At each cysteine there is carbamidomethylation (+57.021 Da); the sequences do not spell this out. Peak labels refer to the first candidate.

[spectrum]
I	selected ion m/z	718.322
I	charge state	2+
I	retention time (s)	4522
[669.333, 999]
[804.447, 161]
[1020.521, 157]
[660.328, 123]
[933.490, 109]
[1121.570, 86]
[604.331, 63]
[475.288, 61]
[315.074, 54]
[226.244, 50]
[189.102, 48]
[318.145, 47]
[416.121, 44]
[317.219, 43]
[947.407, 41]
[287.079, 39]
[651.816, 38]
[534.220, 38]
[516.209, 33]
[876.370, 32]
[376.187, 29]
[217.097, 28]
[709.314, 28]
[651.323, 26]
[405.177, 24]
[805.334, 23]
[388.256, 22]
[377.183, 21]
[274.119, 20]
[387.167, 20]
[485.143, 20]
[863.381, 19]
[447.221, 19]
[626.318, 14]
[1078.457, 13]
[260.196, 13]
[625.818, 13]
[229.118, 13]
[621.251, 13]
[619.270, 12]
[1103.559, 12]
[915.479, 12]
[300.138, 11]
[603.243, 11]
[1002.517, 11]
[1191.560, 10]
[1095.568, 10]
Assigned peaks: 260.20 (y2 +LK); 317.22 (y3 +G); 388.26 (y4 +A); 475.29 (y5 +S); 604.33 (y6 +E); 804.45 (y8 +SL); 933.49 (y9 +E); 1020.52 (y10 +S); 1121.57 (y11 +T); 315.07 (b2 +S[+79.9663]F); 416.12 (b3 +T); 915.48 (y9-H2O); 1002.52 (y10-H2O); 1103.56 (y11-H2O); 625.82 (y12-H2O++); 217.10 (b2-H3PO4); 318.15 (b3-H3PO4); 405.18 (b4-H3PO4); 485.14 (b4-H2O); 534.22 (b5-H3PO4); 621.25 (b6-H3PO4); 863.38 (b8-H3PO4); 1191.56 (b12-H3PO4); 287.08 (a2); 669.33 (precursor-H3PO4++); 709.31 (precursor-H2O++); 626.32 (y12-H2O++ 13C)
Interpretation: S[+79.9663]FTSESLESAGLK 0.99
Mods: phosphorylation on S1; Molecular formula: C58H95N14O26P; Monoisotopic mass: 1434.6280 Da; Intensity explained: 78%; Bonds covered: 9 of 12; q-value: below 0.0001; Neutral mass: 1434.629 Da; Order not shown by the fragments: S1-F2, S6-L7, L12-K13

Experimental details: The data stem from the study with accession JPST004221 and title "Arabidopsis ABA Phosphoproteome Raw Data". Organism of origin: Arabidopsis thaliana. Experimental condition: strain: Col-0; genotype: wild type; material: root; treatment: abscisic acid (ABA); dose: 50 µM; time: 0 min; extract: phosphopeptide enrichment (HAMMOC). The proteins had been digested by trypsin. Recorded with HCD fragmentation (instrument: Q Exactive).